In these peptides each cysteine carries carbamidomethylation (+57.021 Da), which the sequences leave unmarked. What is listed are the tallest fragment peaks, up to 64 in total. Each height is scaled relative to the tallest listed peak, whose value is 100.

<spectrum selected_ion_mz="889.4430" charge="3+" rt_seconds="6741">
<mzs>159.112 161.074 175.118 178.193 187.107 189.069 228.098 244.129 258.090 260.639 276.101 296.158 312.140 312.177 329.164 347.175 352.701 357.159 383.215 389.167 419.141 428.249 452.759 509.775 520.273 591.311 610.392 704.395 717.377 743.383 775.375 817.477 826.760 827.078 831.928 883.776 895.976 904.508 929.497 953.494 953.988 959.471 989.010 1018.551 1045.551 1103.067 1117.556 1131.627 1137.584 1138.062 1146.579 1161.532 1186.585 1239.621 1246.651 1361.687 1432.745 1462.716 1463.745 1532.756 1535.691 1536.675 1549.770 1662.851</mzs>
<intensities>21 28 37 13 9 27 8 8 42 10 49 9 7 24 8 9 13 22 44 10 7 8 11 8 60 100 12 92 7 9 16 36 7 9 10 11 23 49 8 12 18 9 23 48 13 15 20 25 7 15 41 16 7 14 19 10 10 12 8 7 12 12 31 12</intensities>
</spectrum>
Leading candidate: GMSVSDLADKLSTDDLNSLIAHAHR
Assignment confidence: very high
Mods: none
Calculated mass: 2665.3130 Da
Bonds covered: 22 of 24
Taxon: Homo sapiens
Peak annotations: SV-CO internal = 159.11, a2 = 161.07, y1 = 175.12, SV internal = 187.11, b2 = 189.07, DK internal = 244.13, b3-H2O = 258.09, y4(2+) = 260.64, b3 = 276.10, y5(2+) = 296.16, y2 = 312.18, y6(2+) = 352.70, b4-H2O = 357.16, y3 = 383.22, SVSD internal = 389.17, STDD internal = 419.14, LADK internal = 428.25, y8(2+) = 452.76, y9(2+) = 509.78, y4 = 520.27, y5 = 591.31, y6 = 704.40, y7 = 817.48, y23(3+) = 826.76, y15(2+) = 831.93, precursor-NH3(3+) = 883.78, y16(2+) = 895.98, y8 = 904.51, y17(2+) = 953.49, y17(2+) 13C = 953.99, y18(2+) = 989.01, y9 = 1018.55, y19(2+) = 1045.55, y20(2+) = 1103.07, b11 = 1117.56, y10 = 1131.63, y21-H2O(2+) = 1137.58, y21-NH3(2+) = 1138.06, y21(2+) = 1146.58, b12-H2O = 1186.59, y23(2+) = 1239.62, y11 = 1246.65, y12 = 1361.69, y14-NH3 = 1532.76, b15 = 1535.69, y14 = 1549.77, y15 = 1662.85

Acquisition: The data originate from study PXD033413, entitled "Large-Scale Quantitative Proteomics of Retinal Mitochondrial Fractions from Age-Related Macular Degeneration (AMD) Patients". The biological source of the sample is Homo sapiens. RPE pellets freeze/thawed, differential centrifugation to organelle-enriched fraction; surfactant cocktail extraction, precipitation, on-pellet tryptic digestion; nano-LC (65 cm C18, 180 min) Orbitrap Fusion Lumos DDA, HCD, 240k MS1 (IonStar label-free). Sample details: material: retinal pigment epithelium, organelle-enriched fraction; clinical group: no AMD (Minnesota Grading System stage 1). Enzymatic digestion was performed using trypsin. MS used: Orbitrap Fusion Lumos.